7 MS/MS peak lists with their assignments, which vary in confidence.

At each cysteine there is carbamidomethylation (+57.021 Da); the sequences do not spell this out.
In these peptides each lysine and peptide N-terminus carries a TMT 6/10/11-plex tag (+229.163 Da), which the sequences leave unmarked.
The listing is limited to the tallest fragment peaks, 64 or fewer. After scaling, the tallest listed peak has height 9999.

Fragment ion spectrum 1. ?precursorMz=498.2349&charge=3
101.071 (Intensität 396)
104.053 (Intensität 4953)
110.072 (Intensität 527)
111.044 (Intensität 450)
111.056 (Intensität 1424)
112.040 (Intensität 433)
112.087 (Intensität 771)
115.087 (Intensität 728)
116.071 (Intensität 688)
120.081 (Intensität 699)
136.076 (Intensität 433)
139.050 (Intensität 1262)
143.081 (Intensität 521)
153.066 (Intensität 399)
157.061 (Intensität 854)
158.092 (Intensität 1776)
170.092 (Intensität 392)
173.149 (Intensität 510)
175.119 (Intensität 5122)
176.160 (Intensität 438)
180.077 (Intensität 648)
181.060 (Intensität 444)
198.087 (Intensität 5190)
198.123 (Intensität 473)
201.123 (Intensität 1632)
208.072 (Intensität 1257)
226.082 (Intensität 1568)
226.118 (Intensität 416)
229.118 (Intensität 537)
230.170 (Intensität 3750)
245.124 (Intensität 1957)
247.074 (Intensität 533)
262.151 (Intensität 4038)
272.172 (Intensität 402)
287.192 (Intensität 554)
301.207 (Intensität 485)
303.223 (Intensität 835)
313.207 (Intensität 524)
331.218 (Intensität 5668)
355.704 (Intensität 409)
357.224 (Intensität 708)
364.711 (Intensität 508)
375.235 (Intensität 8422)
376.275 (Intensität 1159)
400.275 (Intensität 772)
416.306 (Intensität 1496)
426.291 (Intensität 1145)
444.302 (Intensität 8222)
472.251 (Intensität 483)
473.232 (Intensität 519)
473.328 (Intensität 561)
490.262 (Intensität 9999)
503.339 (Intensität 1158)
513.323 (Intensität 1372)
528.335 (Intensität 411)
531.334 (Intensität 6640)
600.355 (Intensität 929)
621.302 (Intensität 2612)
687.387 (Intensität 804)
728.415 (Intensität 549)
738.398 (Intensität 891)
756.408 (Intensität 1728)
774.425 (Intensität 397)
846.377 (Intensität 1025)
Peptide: TLSSSS[Phospho]MDLSR (40%); alternatively TLSSS[Phospho]SMDLSR (30%); alternatively TLSS[Phospho]SSMDLSR (20%); alternatively TLS[Phospho]SSSMDLSR (5%)
The fragments leave the site open.
Measured neutral mass: 1491.683 Da
Assigned peaks for the leading candidate:
101.071 (Intensität 396) <none>
104.053 (Intensität 4953) <imm. M>
110.072 (Intensität 527) <none>
111.044 (Intensität 450) <none>
111.056 (Intensität 1424) <none>
112.040 (Intensität 433) <none>
112.087 (Intensität 771) <imm. R-NH3>
115.087 (Intensität 728) <none>
116.071 (Intensität 688) <none>
120.081 (Intensität 699) <none>
136.076 (Intensität 433) <none>
139.050 (Intensität 1262) <none>
143.081 (Intensität 521) <none>
153.066 (Intensität 399) <none>
157.061 (Intensität 854) <none>
158.092 (Intensität 1776) <y1-NH3>
170.092 (Intensität 392) <none>
173.149 (Intensität 510) <none>
175.119 (Intensität 5122) <y1>
176.160 (Intensität 438) <none>
180.077 (Intensität 648) <none>
181.060 (Intensität 444) <none>
198.087 (Intensität 5190) <none>
198.123 (Intensität 473) <none>
201.123 (Intensität 1632) <LS internal>
208.072 (Intensität 1257) <none>
226.082 (Intensität 1568) <none>
226.118 (Intensität 416) <none>
229.118 (Intensität 537) <DL internal>
230.170 (Intensität 3750) <intact tag>
245.124 (Intensität 1957) <y2-NH3>
247.074 (Intensität 533) <MD internal>
262.151 (Intensität 4038) <y2>
272.172 (Intensität 402) <none>
287.192 (Intensität 554) <none>
301.207 (Intensität 485) <none>
303.223 (Intensität 835) <a1>
313.207 (Intensität 524) <none>
331.218 (Intensität 5668) <b1>
355.704 (Intensität 409) <none>
357.224 (Intensität 708) <y3-H2O>
364.711 (Intensität 508) <none>
375.235 (Intensität 8422) <y3>
376.275 (Intensität 1159) <none>
400.275 (Intensität 772) <none>
416.306 (Intensität 1496) <a2>
426.291 (Intensität 1145) <b2-H2O>
444.302 (Intensität 8222) <b2>
472.251 (Intensität 483) <y4-H2O>
473.232 (Intensität 519) <y4-NH3>
473.328 (Intensität 561) <none>
490.262 (Intensität 9999) <y4>
503.339 (Intensität 1158) <a3>
513.323 (Intensität 1372) <b3-H2O>
528.335 (Intensität 411) <none>
531.334 (Intensität 6640) <b3>
600.355 (Intensität 929) <b4-H2O>
621.302 (Intensität 2612) <y5>
687.387 (Intensität 804) <b5-H2O>
728.415 (Intensität 549) <none>
738.398 (Intensität 891) <none>
756.408 (Intensität 1728) <none>
774.425 (Intensität 397) <b6-H3PO4>
846.377 (Intensität 1025) <none>

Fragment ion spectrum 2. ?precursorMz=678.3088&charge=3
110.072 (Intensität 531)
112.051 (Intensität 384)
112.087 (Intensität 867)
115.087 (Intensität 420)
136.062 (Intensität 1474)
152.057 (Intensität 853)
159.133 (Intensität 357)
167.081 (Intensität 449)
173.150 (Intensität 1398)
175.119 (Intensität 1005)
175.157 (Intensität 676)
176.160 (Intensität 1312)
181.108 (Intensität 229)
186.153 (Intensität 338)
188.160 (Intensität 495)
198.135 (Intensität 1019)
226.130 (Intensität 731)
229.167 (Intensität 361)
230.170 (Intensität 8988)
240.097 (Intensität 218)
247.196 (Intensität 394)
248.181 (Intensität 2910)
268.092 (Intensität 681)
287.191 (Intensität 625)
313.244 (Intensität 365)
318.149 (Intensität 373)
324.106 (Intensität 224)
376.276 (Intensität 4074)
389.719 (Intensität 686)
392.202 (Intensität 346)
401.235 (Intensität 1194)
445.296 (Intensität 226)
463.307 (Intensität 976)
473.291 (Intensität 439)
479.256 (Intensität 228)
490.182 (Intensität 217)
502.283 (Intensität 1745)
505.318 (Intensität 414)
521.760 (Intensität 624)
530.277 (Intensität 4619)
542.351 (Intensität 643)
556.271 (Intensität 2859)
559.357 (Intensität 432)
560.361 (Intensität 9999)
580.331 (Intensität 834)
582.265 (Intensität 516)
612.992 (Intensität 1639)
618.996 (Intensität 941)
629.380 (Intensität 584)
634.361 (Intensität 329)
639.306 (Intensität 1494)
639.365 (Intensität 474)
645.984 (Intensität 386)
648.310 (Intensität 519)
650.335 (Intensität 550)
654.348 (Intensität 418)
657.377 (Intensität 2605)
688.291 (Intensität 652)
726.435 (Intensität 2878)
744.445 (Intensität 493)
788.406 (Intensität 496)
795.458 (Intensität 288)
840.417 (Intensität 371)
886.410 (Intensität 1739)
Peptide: GNEPGSDRS[Phospho]PS[Phospho]PSK (98%)
PTMs: phosphorylation on S9 and phosphorylation on S11
Backbone bonds with an ion: 8 of 13
Measured neutral mass: 2031.905 Da
Assigned peaks:
110.072 (Intensität 531) <none>
112.051 (Intensität 384) <none>
112.087 (Intensität 867) <imm. R-NH3>
115.087 (Intensität 420) <none>
136.062 (Intensität 1474) <none>
152.057 (Intensität 853) <none>
159.133 (Intensität 357) <none>
167.081 (Intensität 449) <none>
173.150 (Intensität 1398) <none>
175.119 (Intensität 1005) <none>
175.157 (Intensität 676) <none>
176.160 (Intensität 1312) <none>
181.108 (Intensität 229) <none>
186.153 (Intensität 338) <none>
188.160 (Intensität 495) <none>
198.135 (Intensität 1019) <none>
226.130 (Intensität 731) <none>
229.167 (Intensität 361) <none>
230.170 (Intensität 8988) <intact tag>
240.097 (Intensität 218) <none>
247.196 (Intensität 394) <none>
248.181 (Intensität 2910) <none>
268.092 (Intensität 681) <none>
287.191 (Intensität 625) <b1>
313.244 (Intensität 365) <none>
318.149 (Intensität 373) <none>
324.106 (Intensität 224) <RS[Phospho] internal>
376.276 (Intensität 4074) <y1>
389.719 (Intensität 686) <none>
392.202 (Intensität 346) <none>
401.235 (Intensität 1194) <b2>
445.296 (Intensität 226) <y2-H2O>
463.307 (Intensität 976) <y2>
473.291 (Intensität 439) <none>
479.256 (Intensität 228) <none>
490.182 (Intensität 217) <none>
502.283 (Intensität 1745) <a3>
505.318 (Intensität 414) <none>
521.760 (Intensität 624) <b8^2>
530.277 (Intensität 4619) <b3>
542.351 (Intensität 643) <y3-H2O>
556.271 (Intensität 2859) <b9-H3PO4^2>
559.357 (Intensität 432) <none>
560.361 (Intensität 9999) <y3>
580.331 (Intensität 834) <none>
582.265 (Intensität 516) <none>
612.992 (Intensität 1639) <none>
618.996 (Intensität 941) <none>
629.380 (Intensität 584) <y4-H3PO4>
634.361 (Intensität 329) <none>
639.306 (Intensität 1494) <none>
639.365 (Intensität 474) <none>
645.984 (Intensität 386) <none>
648.310 (Intensität 519) <none>
650.335 (Intensität 550) <none>
654.348 (Intensität 418) <none>
657.377 (Intensität 2605) <none>
688.291 (Intensität 652) <b11-H3PO4^2>
726.435 (Intensität 2878) <y5-H3PO4>
744.445 (Intensität 493) <none>
788.406 (Intensität 496) <none>
795.458 (Intensität 288) <none>
840.417 (Intensität 371) <none>
886.410 (Intensität 1739) <b7>

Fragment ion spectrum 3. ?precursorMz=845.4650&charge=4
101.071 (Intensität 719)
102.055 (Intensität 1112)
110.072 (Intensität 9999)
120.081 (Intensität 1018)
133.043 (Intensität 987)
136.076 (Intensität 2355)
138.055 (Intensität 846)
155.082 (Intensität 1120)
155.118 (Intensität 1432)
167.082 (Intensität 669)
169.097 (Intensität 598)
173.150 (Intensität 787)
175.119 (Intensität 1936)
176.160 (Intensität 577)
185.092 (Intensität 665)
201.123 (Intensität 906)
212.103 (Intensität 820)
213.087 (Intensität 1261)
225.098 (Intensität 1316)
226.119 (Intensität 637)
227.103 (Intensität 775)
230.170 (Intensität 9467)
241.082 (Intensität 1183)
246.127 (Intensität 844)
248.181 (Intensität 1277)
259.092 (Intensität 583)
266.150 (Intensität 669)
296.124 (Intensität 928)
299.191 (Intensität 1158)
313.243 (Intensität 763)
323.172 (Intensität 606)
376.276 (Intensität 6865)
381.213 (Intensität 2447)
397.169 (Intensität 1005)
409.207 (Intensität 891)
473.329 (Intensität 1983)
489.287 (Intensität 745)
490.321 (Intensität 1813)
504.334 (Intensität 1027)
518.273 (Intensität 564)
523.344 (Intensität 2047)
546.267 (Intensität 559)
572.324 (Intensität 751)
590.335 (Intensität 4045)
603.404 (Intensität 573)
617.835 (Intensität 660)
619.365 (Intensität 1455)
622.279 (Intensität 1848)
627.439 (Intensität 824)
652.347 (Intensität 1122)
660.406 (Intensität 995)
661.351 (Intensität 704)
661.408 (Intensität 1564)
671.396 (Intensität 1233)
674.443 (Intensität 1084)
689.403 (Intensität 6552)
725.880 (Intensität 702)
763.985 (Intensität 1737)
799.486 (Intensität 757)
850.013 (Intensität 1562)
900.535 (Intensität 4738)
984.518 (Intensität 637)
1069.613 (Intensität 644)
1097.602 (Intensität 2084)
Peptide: no confident match
Measured neutral mass: 3377.831 Da

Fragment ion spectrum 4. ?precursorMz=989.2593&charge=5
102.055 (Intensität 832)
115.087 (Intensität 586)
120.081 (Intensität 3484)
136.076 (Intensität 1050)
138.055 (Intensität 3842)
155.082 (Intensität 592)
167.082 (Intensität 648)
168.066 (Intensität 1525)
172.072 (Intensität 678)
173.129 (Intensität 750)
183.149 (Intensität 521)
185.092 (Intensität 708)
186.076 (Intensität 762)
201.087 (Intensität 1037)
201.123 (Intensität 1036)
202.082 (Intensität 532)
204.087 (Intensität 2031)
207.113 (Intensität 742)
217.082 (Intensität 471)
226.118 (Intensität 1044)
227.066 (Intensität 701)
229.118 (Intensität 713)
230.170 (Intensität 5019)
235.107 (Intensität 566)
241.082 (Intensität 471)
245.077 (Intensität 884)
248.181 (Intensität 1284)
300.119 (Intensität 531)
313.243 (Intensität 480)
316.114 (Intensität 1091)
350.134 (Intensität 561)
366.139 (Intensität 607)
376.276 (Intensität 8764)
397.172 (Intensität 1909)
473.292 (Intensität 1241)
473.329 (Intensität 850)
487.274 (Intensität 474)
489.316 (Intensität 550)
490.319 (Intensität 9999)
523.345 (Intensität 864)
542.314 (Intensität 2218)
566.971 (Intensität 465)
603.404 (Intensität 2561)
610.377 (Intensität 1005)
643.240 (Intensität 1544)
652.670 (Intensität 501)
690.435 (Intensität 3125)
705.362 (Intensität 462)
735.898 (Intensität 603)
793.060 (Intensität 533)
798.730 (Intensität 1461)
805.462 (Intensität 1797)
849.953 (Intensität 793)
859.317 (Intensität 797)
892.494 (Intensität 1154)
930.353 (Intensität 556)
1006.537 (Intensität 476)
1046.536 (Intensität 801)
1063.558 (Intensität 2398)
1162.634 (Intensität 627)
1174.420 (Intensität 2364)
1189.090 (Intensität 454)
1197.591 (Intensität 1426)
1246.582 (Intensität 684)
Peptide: unassigned
Measured neutral mass: 4941.260 Da

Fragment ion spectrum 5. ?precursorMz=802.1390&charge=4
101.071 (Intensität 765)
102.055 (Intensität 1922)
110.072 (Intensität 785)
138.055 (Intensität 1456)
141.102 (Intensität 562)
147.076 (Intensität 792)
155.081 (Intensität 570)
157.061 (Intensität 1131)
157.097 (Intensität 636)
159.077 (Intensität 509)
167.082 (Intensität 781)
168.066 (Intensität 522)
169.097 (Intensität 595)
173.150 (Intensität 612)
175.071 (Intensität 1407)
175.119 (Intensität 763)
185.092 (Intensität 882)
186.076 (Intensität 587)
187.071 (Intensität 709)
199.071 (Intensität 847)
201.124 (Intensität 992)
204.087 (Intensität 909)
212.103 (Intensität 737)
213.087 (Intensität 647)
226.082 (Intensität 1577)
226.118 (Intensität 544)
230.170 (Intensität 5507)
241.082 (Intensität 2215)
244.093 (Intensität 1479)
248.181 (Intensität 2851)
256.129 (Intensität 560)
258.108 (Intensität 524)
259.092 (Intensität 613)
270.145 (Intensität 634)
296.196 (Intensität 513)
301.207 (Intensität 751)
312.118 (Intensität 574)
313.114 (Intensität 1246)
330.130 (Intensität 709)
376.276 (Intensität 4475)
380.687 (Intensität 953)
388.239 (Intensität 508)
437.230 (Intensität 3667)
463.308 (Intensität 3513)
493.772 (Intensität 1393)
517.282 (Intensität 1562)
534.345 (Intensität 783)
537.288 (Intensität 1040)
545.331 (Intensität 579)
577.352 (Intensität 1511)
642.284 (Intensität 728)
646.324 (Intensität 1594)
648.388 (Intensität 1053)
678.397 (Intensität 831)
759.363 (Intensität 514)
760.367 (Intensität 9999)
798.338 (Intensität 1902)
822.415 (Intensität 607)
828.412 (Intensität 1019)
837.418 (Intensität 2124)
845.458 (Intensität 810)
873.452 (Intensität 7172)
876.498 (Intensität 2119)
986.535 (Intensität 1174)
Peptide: no peptide assigned
Measured neutral mass: 3204.527 Da

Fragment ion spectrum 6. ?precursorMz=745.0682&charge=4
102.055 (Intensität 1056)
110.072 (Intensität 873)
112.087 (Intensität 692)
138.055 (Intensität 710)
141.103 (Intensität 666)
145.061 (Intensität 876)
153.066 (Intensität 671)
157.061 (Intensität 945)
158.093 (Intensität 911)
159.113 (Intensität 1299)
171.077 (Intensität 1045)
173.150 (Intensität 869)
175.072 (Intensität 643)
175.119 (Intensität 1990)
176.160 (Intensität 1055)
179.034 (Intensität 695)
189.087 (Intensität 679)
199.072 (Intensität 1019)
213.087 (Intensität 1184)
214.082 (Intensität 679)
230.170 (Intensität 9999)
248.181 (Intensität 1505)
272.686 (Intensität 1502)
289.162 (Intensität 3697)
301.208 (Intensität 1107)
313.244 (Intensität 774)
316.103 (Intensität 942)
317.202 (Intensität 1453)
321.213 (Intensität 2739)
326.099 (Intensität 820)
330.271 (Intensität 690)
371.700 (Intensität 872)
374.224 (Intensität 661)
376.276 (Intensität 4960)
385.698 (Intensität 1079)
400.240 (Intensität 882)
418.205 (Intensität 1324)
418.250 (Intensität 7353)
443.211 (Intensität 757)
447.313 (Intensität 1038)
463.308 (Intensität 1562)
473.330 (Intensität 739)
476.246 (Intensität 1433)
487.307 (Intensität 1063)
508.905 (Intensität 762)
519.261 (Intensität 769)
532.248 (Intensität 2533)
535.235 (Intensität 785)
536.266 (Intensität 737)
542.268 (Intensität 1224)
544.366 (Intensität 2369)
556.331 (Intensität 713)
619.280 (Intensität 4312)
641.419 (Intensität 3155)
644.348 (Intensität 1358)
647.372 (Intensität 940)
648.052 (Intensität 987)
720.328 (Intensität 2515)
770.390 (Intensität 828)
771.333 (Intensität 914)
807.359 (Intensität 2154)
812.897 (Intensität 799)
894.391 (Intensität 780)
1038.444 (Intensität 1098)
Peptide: unidentified
Measured neutral mass: 2976.244 Da

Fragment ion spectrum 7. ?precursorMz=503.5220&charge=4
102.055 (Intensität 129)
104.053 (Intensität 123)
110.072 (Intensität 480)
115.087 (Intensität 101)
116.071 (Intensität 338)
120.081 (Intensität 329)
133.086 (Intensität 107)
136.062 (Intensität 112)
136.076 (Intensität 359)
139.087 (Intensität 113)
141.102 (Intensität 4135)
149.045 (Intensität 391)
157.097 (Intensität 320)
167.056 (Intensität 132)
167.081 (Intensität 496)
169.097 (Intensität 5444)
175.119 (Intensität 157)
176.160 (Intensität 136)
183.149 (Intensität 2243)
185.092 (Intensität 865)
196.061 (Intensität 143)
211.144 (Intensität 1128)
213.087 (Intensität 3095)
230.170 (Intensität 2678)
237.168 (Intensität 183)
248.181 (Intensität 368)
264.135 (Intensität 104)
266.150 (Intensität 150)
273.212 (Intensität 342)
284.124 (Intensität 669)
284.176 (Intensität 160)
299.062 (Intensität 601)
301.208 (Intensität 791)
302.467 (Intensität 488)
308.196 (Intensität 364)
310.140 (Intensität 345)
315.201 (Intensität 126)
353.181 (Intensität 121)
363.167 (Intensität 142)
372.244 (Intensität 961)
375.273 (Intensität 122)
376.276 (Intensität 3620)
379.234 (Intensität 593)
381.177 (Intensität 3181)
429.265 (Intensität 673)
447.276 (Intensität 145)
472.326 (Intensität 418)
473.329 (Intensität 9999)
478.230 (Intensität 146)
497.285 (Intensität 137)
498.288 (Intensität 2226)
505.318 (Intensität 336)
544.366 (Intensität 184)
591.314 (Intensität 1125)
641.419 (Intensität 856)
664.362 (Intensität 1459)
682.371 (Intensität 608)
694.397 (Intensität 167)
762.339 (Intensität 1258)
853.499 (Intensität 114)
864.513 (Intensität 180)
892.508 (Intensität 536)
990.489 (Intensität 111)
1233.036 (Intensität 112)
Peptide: AAGS[Phospho]PSPLPAPDPAPK (95%)
PTMs: phosphorylation on S4
Backbone bonds with an ion: 9 of 15
Measured neutral mass: 2010.059 Da
Assigned peaks:
102.055 (Intensität 129) <none>
104.053 (Intensität 123) <none>
110.072 (Intensität 480) <none>
115.087 (Intensität 101) <none>
116.071 (Intensität 338) <none>
120.081 (Intensität 329) <none>
133.086 (Intensität 107) <none>
136.062 (Intensität 112) <none>
136.076 (Intensität 359) <none>
139.087 (Intensität 113) <none>
141.102 (Intensität 4135) <none>
149.045 (Intensität 391) <none>
157.097 (Intensität 320) <none>
167.056 (Intensität 132) <none>
167.081 (Intensität 496) <none>
169.097 (Intensität 5444) <none>
175.119 (Intensität 157) <none>
176.160 (Intensität 136) <none>
183.149 (Intensität 2243) <none>
185.092 (Intensität 865) <none>
196.061 (Intensität 143) <none>
211.144 (Intensität 1128) <none>
213.087 (Intensität 3095) <none>
230.170 (Intensität 2678) <intact tag>
237.168 (Intensität 183) <y2^2>
248.181 (Intensität 368) <none>
264.135 (Intensität 104) <none>
266.150 (Intensität 150) <PAP internal>
273.212 (Intensität 342) <a1>
284.124 (Intensität 669) <APD internal>
284.176 (Intensität 160) <none>
299.062 (Intensität 601) <none>
301.208 (Intensität 791) <b1>
302.467 (Intensität 488) <none>
308.196 (Intensität 364) <PLP internal>
310.140 (Intensität 345) <PDP internal>
315.201 (Intensität 126) <none>
353.181 (Intensität 121) <none>
363.167 (Intensität 142) <none>
372.244 (Intensität 961) <b2>
375.273 (Intensität 122) <none>
376.276 (Intensität 3620) <y1>
379.234 (Intensität 593) <PLPA internal>
381.177 (Intensität 3181) <PAPD internal>
429.265 (Intensität 673) <b3>
447.276 (Intensität 145) <none>
472.326 (Intensität 418) <none>
473.329 (Intensität 9999) <y2>
478.230 (Intensität 146) <PAPDP internal>
497.285 (Intensität 137) <none>
498.288 (Intensität 2226) <b4-H3PO4>
505.318 (Intensität 336) <none>
544.366 (Intensität 184) <y3>
591.314 (Intensität 1125) <PLPAPD internal>
641.419 (Intensität 856) <y4>
664.362 (Intensität 1459) <none>
682.371 (Intensität 608) <b6-H3PO4>
694.397 (Intensität 167) <none>
762.339 (Intensität 1258) <b6-H2O>
853.499 (Intensität 114) <y6>
864.513 (Intensität 180) <none>
892.508 (Intensität 536) <b8-H3PO4>
990.489 (Intensität 111) <b8>
1233.036 (Intensität 112) <none>

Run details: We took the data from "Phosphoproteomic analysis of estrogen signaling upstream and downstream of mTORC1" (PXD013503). This one is from Homo sapiens. Cells digested with trypsin, TMT-labelled, phosphopeptide-enriched and fractionated; LC-MS/MS on a Q Exactive. Instrument = Q Exactive.